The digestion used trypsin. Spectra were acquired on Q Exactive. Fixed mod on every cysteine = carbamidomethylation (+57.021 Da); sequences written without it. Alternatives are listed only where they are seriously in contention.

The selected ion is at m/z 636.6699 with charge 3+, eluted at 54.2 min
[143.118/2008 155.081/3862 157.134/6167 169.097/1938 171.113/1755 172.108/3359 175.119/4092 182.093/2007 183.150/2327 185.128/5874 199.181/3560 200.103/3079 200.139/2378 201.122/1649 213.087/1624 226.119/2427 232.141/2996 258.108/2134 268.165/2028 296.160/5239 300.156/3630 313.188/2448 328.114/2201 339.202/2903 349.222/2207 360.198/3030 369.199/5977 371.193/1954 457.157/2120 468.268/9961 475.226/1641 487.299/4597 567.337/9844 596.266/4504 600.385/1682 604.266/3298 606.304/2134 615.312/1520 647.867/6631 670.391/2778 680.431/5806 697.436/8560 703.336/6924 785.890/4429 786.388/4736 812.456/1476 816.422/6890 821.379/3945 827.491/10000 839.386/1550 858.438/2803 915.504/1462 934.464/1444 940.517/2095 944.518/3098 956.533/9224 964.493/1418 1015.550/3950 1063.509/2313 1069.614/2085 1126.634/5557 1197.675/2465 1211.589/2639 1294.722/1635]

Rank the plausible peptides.
QALADDPAGLEFLVVHGR - near certain, 99%

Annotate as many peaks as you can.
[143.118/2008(int. GL-CO) 155.081/3862(unassigned) 157.134/6167(int. AL-CO) 169.097/1938(int. PA) 171.113/1755(int. GL) 172.108/3359(a(2)) 175.119/4092(y(1)) 182.093/2007(b(2)-H2O) 183.150/2327(unassigned) 185.128/5874(int. AL) 199.181/3560(unassigned) 200.103/3079(b(2)) 200.139/2378(unassigned) 201.122/1649(unassigned) 213.087/1624(int. DP) 226.119/2427(int. PAG) 232.141/2996(y(2)) 258.108/2134(unassigned) 268.165/2028(unassigned) 296.160/5239(b(3)-NH3) 300.156/3630(int. LAD) 313.188/2448(b(3)) 328.114/2201(int. DDP) 339.202/2903(int. PAGL) 349.222/2207(unassigned) 360.198/3030(unassigned) 369.199/5977(y(3)) 371.193/1954(int. ALAD) 457.157/2120(unassigned) 468.268/9961(y(4)) 475.226/1641(unassigned) 487.299/4597(unassigned) 567.337/9844(y(5)) 596.266/4504(b(6)-H2O) 600.385/1682(unassigned) 604.266/3298(unassigned) 606.304/2134(unassigned) 615.312/1520(int. PAGLEF) 647.867/6631(y(12)^2) 670.391/2778(unassigned) 680.431/5806(unassigned) 697.436/8560(unassigned) 703.336/6924(unassigned) 785.890/4429(unassigned) 786.388/4736(unassigned) 812.456/1476(unassigned) 816.422/6890(unassigned) 821.379/3945(b(9)-H2O) 827.491/10000(y(7)) 839.386/1550(b(9)) 858.438/2803(b(17)-H2O^2) 915.504/1462(unassigned) 934.464/1444(b(10)-H2O) 940.517/2095(unassigned) 944.518/3098(unassigned) 956.533/9224(y(8)) 964.493/1418(unassigned) 1015.550/3950(unassigned) 1063.509/2313(b(11)-H2O) 1069.614/2085(y(9)) 1126.634/5557(y(10)) 1197.675/2465(y(11)) 1211.589/2639(unassigned) 1294.722/1635(y(12))]

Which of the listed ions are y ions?
y1, y2, y3, y4, y5, y7, y8, y9, y10, y11 and y12.

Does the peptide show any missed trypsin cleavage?
The peptide contains none.

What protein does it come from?
Precorrin-8X methylmutase (Precorrin isomerase) (cobH, Q0RNA8), residues 177 to 194.

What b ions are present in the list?
b2, b3 and b9.